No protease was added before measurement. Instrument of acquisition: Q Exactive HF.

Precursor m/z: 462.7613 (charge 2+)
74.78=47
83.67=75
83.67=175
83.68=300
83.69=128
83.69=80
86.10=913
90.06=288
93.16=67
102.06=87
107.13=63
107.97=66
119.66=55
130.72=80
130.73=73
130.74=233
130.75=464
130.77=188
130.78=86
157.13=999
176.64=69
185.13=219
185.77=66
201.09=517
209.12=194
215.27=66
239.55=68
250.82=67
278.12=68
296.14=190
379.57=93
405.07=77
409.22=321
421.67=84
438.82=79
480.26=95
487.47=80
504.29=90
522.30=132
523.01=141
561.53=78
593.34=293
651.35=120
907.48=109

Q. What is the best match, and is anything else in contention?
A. SHAILEALA (confidence 85%); or ALASHLIEA (confidence 10%)

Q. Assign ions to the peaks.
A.
  86.10 immonium L/I
  90.06 y1
  102.06 immonium E
  185.13 y2-H2O
  278.12 b3-H2O
  296.14 b3
  409.22 b4
  504.29 b5-H2O
  522.30 b5
  651.35 b6

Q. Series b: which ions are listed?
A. b3, b4, b5 and b6.